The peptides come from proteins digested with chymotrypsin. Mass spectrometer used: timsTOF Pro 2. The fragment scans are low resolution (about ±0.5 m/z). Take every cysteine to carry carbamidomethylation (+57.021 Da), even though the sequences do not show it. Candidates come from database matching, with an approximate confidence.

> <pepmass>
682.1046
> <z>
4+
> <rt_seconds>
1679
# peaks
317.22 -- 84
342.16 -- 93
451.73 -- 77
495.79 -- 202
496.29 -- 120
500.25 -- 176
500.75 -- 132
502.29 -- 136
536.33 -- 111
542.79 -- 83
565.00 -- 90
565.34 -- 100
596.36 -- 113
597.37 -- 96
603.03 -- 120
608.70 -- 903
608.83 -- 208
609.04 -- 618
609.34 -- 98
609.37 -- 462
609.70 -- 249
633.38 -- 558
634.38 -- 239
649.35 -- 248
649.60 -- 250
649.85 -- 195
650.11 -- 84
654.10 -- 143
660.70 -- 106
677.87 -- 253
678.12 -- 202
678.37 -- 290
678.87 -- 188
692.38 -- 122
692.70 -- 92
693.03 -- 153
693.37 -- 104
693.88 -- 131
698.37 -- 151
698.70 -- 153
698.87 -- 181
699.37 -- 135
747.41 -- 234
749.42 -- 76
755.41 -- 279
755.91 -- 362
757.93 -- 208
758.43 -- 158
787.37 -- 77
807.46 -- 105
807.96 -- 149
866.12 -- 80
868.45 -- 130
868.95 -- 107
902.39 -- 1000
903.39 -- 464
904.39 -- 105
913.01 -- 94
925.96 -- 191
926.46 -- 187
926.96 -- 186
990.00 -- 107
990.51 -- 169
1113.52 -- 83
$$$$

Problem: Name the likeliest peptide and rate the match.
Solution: VEERSGEDPLVKGIPEDKNPFKEL [0.99]

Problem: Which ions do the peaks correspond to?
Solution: y4 (536.33), y5 (633.38), y6 (747.41), y8 (990.51), y13++ (757.93), y14++ (807.46), b7 (787.37), b8 (902.39), b8++ (451.73), b13++ (698.87), b14++ (755.41), b16++ (868.45), b17++ (925.96), b18++ (990.00), y16+++ or y10++ (608.70), p-H2O++++ (677.87), y5 M+1 (634.38), b8 M+1 (903.39)